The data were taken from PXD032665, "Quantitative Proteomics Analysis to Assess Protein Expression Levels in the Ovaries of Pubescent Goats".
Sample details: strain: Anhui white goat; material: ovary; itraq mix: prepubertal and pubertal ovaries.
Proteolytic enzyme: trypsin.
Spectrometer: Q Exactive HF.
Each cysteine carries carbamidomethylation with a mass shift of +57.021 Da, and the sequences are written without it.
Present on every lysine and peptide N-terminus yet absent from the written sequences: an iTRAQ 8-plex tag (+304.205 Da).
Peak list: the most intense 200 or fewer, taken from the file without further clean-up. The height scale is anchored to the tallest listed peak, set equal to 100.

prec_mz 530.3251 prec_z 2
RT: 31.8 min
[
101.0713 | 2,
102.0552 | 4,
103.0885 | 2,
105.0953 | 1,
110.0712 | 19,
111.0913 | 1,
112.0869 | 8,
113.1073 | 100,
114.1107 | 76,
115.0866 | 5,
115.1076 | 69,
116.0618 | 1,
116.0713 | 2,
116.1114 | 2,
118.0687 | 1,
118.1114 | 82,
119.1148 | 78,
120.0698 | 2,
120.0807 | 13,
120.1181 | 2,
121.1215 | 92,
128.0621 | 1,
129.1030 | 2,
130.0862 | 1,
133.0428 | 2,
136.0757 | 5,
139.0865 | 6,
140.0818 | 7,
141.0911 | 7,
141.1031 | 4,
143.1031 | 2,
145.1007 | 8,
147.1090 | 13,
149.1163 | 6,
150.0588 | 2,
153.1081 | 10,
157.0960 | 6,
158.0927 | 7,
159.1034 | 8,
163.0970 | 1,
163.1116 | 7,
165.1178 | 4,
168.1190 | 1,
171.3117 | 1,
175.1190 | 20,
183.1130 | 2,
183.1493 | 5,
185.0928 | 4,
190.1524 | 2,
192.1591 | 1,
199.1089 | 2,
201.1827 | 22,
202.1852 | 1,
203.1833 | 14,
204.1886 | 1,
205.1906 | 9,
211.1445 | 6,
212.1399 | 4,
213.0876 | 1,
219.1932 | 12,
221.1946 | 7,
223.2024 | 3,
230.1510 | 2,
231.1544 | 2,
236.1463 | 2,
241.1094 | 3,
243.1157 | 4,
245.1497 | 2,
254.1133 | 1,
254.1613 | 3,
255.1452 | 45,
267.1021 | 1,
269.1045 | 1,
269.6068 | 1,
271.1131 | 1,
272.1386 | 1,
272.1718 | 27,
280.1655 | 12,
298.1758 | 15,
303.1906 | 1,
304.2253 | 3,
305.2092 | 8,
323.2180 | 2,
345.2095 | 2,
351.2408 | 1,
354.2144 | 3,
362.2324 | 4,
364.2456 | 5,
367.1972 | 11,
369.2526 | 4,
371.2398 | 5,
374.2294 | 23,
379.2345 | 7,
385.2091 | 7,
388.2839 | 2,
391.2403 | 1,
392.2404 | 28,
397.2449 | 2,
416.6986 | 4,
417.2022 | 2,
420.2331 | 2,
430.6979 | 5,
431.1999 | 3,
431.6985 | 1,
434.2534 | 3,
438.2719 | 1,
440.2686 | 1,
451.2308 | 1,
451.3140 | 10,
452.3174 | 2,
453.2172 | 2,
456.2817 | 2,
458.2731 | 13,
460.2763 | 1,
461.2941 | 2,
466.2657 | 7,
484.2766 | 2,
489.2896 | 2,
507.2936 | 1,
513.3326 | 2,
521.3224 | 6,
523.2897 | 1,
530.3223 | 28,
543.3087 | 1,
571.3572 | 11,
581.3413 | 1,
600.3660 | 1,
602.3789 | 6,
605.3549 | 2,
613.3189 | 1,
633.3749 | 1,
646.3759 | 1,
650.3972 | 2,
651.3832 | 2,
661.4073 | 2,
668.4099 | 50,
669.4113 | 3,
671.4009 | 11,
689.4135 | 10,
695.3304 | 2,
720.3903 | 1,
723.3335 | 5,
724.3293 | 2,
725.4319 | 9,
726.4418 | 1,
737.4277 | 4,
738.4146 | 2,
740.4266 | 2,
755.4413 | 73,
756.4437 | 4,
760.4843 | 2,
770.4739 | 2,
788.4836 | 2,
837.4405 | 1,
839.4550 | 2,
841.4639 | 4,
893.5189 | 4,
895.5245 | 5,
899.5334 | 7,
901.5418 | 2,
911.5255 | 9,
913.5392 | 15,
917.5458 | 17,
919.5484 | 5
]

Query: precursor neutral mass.
1058.636 Da. Working: subtract the proton mass 1.00728 from the m/z, then multiply by 2.

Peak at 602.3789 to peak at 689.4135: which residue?
Peak-to-peak difference 87.0346; matches serine (S), residue mass 87.0320.

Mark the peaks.
175.1190 y1; 272.1718 y2; 371.2398 y3; 458.2731 y4; 571.3572 y5; 668.4099 y6; 392.2404 b1; 602.3789 b3; 689.4135 b4; 788.4836 b5; 158.0927 y1-17; 254.1613 y2-18; 255.1452 y2-17; 354.2144 y3-17; 650.3972 y6-18; 651.3832 y6-17; 671.4009 b4-18; 770.4739 b5-18; 364.2456 a1; 760.4843 a5; 521.3224 p-18(2+); 280.1655 int PLS-18; 298.1758 int PLS; 397.2449 int PLSV; 112.0869 imm(R-17); 113.1073 reporter; 114.1107 reporter; 115.1076 reporter; 116.1114 reporter; 118.1114 reporter; 119.1148 reporter; 120.1181 reporter; 121.1215 reporter; 669.4113 y6 iso1

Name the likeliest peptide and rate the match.
* SPLSVPR - 99%

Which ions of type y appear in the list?
y1, y2, y3, y4, y5 and y6.